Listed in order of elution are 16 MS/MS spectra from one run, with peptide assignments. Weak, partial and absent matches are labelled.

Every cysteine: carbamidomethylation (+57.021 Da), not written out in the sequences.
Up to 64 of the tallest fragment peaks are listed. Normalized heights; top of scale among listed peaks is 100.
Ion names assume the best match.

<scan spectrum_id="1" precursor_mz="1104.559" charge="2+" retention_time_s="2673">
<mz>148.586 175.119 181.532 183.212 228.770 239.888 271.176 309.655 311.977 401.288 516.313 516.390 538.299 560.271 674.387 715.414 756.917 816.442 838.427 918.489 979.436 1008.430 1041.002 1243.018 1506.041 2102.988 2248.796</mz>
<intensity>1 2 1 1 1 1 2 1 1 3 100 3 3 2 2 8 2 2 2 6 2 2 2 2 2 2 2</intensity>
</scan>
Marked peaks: none made
Sequence: no confident match

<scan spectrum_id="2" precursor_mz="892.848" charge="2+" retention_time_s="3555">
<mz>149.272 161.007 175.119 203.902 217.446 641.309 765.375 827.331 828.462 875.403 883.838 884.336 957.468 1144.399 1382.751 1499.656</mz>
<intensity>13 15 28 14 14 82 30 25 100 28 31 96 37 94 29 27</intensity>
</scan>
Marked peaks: none made
Sequence: unidentified

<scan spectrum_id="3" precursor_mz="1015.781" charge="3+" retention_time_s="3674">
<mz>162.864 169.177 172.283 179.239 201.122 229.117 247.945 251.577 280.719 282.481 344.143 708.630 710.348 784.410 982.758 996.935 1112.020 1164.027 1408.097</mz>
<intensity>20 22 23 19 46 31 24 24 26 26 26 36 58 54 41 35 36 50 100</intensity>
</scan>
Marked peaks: none made
Sequence: none found

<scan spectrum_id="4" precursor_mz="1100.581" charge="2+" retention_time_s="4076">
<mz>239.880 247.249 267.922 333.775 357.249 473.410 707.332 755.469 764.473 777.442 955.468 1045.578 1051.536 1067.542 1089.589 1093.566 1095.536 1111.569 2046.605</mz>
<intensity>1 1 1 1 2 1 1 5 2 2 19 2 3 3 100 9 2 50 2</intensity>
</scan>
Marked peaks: none made
Sequence: not identified

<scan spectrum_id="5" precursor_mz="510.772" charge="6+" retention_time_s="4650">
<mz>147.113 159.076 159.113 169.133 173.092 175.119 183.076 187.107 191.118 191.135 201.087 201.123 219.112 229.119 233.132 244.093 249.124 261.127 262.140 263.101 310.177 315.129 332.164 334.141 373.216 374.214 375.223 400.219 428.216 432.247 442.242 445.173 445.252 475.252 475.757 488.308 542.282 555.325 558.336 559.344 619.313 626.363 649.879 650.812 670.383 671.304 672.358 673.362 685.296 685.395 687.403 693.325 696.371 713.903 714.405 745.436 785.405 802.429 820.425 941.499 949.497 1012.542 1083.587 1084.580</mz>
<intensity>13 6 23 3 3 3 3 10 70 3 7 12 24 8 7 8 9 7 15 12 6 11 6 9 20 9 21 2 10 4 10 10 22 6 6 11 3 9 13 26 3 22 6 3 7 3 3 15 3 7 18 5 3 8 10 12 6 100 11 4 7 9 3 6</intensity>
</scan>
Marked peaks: none made
Sequence: not identified

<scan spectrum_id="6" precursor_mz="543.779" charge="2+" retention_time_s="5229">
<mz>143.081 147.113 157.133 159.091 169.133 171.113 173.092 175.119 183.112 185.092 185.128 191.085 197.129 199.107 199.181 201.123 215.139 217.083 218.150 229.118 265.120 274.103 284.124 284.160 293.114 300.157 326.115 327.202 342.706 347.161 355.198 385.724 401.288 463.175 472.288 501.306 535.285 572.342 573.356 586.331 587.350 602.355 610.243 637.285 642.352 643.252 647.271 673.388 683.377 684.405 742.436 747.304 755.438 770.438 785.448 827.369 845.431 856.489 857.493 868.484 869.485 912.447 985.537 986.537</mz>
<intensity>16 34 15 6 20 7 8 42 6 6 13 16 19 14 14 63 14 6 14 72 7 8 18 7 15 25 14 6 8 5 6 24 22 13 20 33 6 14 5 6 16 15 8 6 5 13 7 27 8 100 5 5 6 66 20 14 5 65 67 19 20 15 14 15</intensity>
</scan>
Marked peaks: none made
Sequence: none found
Several fragments fit a peptide of similar m/z: VEATPADILR (2+), giving y1 175.119, b2 229.118, b3 300.157, y3 401.288, y5 587.350, y6 684.405, y7 785.448, y8 856.489, y9 985.537

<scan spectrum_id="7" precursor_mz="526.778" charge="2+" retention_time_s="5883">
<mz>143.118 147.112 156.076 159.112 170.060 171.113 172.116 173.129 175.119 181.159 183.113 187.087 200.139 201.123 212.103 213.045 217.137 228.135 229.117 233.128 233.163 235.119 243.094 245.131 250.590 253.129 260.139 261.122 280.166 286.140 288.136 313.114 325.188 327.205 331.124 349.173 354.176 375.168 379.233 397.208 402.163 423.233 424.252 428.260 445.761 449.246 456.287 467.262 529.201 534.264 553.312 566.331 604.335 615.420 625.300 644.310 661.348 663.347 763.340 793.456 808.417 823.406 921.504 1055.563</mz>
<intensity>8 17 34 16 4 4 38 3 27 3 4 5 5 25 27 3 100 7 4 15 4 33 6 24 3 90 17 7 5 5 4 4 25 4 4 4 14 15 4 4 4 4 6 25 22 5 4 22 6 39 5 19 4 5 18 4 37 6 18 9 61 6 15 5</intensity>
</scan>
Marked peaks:
147.112,y1
661.348,y7
808.417,y8
921.504,y9
245.131,b2
217.137,a2
331.124,int. GGTD
Sequence: MLFGGTDALK [0.80]

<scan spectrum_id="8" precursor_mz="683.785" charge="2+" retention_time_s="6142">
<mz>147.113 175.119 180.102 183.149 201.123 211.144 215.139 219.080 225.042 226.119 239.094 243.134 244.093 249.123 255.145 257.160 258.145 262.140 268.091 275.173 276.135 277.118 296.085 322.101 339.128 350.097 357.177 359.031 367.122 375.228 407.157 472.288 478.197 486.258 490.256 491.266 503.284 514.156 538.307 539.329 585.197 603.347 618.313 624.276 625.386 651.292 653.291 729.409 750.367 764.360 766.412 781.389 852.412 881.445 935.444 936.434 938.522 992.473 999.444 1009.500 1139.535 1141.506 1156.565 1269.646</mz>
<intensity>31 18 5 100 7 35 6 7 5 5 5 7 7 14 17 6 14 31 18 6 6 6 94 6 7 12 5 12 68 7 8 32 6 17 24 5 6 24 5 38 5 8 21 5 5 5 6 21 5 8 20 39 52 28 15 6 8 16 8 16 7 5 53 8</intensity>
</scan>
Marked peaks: none made
Sequence: no reliable match

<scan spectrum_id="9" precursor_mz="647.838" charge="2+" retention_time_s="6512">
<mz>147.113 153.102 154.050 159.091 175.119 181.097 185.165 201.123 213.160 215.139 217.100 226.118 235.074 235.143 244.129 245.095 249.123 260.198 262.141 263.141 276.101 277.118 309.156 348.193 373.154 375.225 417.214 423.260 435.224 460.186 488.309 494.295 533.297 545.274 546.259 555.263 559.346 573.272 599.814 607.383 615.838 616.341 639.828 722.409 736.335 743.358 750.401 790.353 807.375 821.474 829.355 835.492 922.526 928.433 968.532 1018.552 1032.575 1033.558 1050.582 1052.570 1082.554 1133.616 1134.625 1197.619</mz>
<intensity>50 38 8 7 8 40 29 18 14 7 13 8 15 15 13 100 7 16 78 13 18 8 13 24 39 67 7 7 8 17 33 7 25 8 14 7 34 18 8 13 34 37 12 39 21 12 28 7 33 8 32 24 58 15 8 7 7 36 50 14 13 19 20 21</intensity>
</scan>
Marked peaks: none made
Sequence: no confident match

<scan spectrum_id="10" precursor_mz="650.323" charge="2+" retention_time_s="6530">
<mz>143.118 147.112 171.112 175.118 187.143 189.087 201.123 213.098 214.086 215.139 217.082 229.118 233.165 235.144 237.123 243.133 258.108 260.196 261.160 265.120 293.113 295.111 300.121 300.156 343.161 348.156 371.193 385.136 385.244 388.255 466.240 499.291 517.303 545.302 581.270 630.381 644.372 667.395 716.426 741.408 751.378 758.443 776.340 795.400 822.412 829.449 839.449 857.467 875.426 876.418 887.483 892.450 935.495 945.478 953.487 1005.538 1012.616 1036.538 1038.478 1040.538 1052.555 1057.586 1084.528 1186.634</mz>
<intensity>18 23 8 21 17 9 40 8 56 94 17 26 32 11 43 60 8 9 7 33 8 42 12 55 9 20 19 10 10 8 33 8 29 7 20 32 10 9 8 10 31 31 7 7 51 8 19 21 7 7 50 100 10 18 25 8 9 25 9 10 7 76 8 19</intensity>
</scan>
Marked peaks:
175.118,y1
795.400,y6
892.450,y7
1005.538,y8
295.111,b2
875.426,y7-NH3
Sequence: FM[+15.9949]IPLYQESR [0.80]
Probable co-eluting peptide: TYTIAGLDGFSR (2+), giving b2 265.120, y4 466.240, y5 581.270, y8 822.412, y9 935.495, y10 1036.538

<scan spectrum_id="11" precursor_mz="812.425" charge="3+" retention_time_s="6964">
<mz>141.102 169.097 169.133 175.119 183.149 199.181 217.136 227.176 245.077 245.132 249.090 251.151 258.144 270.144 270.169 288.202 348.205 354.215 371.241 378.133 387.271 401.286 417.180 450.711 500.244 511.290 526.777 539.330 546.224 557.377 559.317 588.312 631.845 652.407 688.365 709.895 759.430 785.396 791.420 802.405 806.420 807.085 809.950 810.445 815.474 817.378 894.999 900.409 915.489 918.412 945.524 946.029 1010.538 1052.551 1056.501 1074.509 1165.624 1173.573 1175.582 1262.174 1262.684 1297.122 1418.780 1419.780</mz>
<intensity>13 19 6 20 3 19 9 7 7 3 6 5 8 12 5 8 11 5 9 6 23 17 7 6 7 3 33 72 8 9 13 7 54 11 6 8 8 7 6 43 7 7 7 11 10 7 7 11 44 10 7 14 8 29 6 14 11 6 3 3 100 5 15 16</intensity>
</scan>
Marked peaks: none made
Sequence: unidentified

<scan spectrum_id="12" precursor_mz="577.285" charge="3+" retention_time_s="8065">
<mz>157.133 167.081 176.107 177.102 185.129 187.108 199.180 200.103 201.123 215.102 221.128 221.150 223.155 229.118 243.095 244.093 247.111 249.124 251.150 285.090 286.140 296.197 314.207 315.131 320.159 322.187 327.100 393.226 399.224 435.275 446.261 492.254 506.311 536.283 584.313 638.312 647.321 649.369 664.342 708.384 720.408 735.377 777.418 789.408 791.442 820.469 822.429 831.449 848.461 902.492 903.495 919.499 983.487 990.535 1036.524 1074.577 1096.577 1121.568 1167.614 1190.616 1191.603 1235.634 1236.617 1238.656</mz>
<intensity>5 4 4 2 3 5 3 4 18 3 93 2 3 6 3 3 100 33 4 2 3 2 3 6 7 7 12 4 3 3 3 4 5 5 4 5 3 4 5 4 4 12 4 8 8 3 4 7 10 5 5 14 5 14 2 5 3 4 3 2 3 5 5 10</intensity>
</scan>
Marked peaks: none made
Sequence: unknown

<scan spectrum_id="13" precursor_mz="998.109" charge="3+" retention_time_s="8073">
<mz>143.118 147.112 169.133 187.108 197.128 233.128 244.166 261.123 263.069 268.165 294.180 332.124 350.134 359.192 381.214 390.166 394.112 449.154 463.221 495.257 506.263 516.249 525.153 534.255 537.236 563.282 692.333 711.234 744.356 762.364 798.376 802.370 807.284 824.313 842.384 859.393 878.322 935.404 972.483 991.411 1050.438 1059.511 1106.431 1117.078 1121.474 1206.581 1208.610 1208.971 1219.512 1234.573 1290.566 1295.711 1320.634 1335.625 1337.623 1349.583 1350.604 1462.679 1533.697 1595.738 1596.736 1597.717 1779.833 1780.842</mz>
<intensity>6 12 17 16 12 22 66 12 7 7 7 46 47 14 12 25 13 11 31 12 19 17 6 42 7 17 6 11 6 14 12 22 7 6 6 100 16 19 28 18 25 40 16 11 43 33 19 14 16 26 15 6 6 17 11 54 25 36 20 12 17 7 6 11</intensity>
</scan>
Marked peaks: none made
Sequence: unassigned
Several fragments fit a peptide of similar m/z: DSFLALDLADNEEGFDPK (2+), giving y1 147.112, y2 244.166, b3 350.134, y3 359.192, b4 463.221, y4 506.263, b5 534.255, y5 563.282, b7 762.364, y8 935.404, y9 1050.438, y10 1121.474, y12 1349.583, y13 1462.679

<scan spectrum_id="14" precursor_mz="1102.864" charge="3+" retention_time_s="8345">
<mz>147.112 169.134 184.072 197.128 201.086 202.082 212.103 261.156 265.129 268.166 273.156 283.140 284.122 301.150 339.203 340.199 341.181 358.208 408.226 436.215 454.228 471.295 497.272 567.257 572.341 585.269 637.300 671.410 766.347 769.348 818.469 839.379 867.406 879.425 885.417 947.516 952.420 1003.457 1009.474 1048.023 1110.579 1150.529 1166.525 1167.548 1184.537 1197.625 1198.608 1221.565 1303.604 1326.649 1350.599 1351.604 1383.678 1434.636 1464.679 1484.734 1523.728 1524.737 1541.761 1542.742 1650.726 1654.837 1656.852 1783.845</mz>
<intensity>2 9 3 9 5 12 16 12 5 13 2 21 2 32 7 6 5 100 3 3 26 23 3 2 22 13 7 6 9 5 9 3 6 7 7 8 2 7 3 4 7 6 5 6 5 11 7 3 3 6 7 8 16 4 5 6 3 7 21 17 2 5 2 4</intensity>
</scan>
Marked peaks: none made
Sequence: unassigned

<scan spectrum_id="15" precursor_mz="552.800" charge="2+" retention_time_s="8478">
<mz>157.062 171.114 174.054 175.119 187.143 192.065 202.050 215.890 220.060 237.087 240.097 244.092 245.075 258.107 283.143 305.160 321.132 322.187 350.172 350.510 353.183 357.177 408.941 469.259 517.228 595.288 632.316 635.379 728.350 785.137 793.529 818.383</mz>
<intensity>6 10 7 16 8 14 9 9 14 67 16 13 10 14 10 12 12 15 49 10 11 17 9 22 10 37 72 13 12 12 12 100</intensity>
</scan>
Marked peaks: none made
Sequence: unidentified

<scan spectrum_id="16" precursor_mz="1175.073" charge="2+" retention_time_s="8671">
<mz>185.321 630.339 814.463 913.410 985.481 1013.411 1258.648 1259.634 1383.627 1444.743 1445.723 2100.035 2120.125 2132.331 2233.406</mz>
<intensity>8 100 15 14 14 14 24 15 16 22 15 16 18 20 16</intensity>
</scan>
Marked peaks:
630.339,y6
814.463,y8
1258.648,y12
1444.743,y13
2100.035,b19-H2O
Sequence: DLIAEDTFWSEDLALPMAVGR [0.60]

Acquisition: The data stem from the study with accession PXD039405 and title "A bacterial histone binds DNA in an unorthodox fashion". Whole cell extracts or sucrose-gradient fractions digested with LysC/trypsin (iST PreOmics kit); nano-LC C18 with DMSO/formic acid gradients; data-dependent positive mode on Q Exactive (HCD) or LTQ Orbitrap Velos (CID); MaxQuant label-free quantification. Sample details: organism: Bdellovibrio bacteriovorus; material: cells; extract: whole cell extract; method: Q Exactive, HCD, 120 min gradient. The peptides come from proteins digested with trypsin. Fragmentation was carried out by HCD.